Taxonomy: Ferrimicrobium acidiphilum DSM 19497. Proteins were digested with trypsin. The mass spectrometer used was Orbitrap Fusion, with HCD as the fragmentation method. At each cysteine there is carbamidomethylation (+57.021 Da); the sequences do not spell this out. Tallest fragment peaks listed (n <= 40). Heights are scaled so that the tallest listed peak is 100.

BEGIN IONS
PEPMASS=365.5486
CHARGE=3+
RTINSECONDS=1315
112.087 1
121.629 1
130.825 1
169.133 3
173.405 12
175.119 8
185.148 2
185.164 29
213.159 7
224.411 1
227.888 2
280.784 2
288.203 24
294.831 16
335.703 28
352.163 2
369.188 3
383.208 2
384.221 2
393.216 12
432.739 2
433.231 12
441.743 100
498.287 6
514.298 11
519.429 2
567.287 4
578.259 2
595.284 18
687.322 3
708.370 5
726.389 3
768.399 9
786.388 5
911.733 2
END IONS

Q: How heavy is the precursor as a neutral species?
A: It is 1093.624 Da, since (m/z − 1.00728) × 3 gives that value.

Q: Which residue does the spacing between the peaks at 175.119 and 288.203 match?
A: Difference 113.084, in line with leucine or isoleucine (L/I) (residue mass 113.084).

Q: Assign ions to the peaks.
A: y1 +R 175.119, y2 +I 288.203, y4 +PE 514.298, y5²⁺ +R 335.703, y6²⁺ +D 393.216, y7²⁺ +P 441.743, y7³⁺ 294.831, y8²⁺ +L 498.287, b2 +VL 213.159, y6-NH3 768.399, y7-H2O²⁺ 432.739, y7-NH3²⁺ 433.231, a2 185.164, int(PDR) 369.188, int(PDRPE) 595.284, int(PDRPEI) 708.370, Imm-R-NH3 112.087

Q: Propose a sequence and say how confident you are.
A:
#1 VLPDRPEIR | 99%